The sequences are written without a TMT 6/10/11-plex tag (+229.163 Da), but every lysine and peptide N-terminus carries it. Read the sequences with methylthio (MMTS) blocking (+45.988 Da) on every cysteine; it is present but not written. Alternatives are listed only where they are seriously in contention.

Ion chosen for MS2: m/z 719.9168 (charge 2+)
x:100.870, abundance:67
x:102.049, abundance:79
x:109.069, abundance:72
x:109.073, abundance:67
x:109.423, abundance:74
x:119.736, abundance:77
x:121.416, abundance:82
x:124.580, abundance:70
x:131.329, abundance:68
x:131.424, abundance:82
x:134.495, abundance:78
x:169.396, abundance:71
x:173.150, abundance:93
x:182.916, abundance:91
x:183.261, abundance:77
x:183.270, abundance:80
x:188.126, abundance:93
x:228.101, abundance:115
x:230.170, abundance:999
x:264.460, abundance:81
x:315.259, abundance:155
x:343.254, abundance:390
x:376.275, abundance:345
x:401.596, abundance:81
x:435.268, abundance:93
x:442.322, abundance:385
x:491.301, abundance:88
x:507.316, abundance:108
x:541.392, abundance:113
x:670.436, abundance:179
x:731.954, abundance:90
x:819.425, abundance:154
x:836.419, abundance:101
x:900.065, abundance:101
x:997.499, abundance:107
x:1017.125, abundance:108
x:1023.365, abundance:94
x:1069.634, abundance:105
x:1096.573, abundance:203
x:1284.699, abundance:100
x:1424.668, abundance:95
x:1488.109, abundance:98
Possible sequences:
#1 LVVECIMK, 0.99
Modified residues: only the fixed ones
Molecular formula: C58[13C]8H117N11[15N]2O15S3
Theoretical neutral mass: 1437.8163 Da
Error: +1.9 ppm
Protein match: Peripheral myelin protein 2 (FABP4, G1T9I9)
Residues: 114-121
Organism: Oryctolagus cuniculus
Precursor neutral mass: 1437.819 Da
Fragment assignments:
230.17 intact tag
315.26 a1
343.25 b1
376.28 y1
442.32 b2
507.32 y2
541.39 b3
670.44 b4
819.43 b5
997.50 y6
1096.57 y7

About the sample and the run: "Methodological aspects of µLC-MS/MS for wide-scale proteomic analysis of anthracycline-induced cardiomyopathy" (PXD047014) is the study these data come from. The origin of the sample is Oryctolagus cuniculus. Conditions of this sample: strain: New Zealand White; material: left ventricular myocardium; tmt channels: daunorubicin-treated and saline control, 3 animals each. Protease: trypsin. Run on Q Exactive, fragmented with HCD.